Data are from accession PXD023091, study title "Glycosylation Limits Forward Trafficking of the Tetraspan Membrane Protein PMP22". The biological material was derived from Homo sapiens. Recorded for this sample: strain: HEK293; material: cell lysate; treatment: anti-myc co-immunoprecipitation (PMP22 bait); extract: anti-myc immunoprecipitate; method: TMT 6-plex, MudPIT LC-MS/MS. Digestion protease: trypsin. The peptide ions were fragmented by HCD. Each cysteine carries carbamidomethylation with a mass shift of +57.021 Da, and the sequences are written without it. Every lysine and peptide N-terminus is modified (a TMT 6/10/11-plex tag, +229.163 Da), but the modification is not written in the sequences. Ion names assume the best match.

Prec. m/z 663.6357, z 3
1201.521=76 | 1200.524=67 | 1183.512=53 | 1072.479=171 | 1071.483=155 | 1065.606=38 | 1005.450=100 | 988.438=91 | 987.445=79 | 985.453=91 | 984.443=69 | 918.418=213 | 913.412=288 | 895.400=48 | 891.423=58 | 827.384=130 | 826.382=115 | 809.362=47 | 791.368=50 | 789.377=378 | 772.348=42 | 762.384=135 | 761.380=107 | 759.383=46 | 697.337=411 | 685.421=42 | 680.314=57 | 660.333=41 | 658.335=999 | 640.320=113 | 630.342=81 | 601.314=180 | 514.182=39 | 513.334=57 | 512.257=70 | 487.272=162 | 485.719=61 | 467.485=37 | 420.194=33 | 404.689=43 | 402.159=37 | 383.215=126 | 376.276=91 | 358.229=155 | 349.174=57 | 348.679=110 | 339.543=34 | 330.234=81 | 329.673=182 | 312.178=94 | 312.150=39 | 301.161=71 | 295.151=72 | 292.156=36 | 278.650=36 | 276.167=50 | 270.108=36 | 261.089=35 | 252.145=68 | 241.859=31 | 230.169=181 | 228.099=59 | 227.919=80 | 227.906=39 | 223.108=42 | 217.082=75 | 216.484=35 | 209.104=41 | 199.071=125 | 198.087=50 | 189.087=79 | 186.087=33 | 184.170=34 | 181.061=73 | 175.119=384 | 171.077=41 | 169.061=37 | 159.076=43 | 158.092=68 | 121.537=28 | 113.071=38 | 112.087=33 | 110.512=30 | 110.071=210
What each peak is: 110.071: immonium H | 112.087: immonium R-NH3 | 158.092: y1-NH3 | 159.076: SA internal | 175.119: y1 | 186.087: GQ internal | 189.087: ES-CO internal | 199.071: ES-H2O internal | 209.104: AH internal | 217.082: ES internal | 230.169: cleaved tag | 261.089: ME internal | 295.151: y2-NH3 | 312.150: y5-NH3 2+ | 312.178: y2 | 330.234: a1 | 349.174: y6 2+ | 358.229: b1 | 383.215: y3 | 402.159: SEGQ internal | 404.689: y7-H2O 2+ | 487.272: b2 | 512.257: y4 | 601.314: b3 | 630.342: a4 | 640.320: y5 | 658.335: b4 | 680.314: y6-NH3 | 697.337: y6 | 761.380: a5 | 772.348: b5-NH3 | 789.377: b5 | 826.382: y7 | 895.400: y8-H2O | 913.412: y8 | 918.418: b6 | 984.443: y9 | 987.445: b7-H2O | 1005.450: b7 | 1071.483: y10 | 1072.479: y10 M+1 | 1200.524: y11 | 1201.521: y11 M+1
Top hit: QENGMESASEGQEAHR (99%)
PTMs: only the fixed ones
Molecular formula: C75[13C]4H126N25[15N]O32S
Calculated mass: 1987.8857 Da
Share of listed intensity explained: 72%
Backbone bonds with an ion: 15 of 15
Source protein: Homeobox protein SIX4 (SIX4, Q9UIU6)
Taxon: Homo sapiens
Neutral mass: 1987.885 Da
Order not fixed by the main ion series: none